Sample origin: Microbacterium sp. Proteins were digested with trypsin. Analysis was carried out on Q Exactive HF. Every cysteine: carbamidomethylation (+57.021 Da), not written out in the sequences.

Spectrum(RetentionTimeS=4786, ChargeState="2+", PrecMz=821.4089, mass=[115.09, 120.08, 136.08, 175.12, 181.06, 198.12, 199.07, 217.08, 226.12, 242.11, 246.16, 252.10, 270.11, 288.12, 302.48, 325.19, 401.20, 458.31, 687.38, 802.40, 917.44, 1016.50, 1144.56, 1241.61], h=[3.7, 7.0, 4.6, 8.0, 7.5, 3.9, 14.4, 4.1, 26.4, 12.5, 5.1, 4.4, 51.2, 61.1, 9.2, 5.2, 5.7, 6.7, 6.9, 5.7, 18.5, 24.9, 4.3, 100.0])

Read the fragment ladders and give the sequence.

The precursor appears at m/z 821.4089 with charge 2+; its neutral mass is 1640.803 Da.

y-ion series, C-terminus onward, starting at 19.018 (water plus a proton):
y1 175.12: +156.10 = R
y2 246.16: +71.04 = A
y4 458.31: +212.15 = a gap that could be L/I + V
y6 687.38: +229.07 = a gap that could be D + N
y7 802.40: +115.02 = D
y8 917.44: +115.04 = D
y9 1016.50: +99.06 = V
y10 1144.56: +128.06 = Q
y11 1241.61: +97.05 = P
The whole peptide (MH+) lies 400.20 above the last y ion, matching a gap, not read here

From a start of one proton (1.007), the b ions read from the N-terminal end:
b2 217.08: +216.07 = a gap that could be D + T, or E + S
b3 288.12: +71.04 = A
b4 401.20: +113.08 = L/I

That gives [216.07 Da]ALPQVDD[229.07 Da][212.15 Da]AR; these steps do not settle the rest. L stands for leucine or isoleucine, which have the same mass.

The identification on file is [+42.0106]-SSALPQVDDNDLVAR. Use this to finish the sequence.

216.07: [+42.0106]-SS, 216.075 by calculation
229.07: ND, 229.070 by calculation
212.15: LV, 212.152 by calculation
The whole peptide comes to 1640.801 Da, against 1640.803 measured.

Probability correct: 99%
Ions assigned: y1 at 175.12, internal PQ-28 at 198.12, b2-18 at 199.07, b2 at 217.08, internal PQ at 226.12, y2 at 246.16, b3-18 at 270.11, b3 at 288.12, internal PQV at 325.19, b4 at 401.20, y4 at 458.31, y6 at 687.38, y7 at 802.40, y8 at 917.44, y9 at 1016.50, y10 at 1144.56, y11 at 1241.61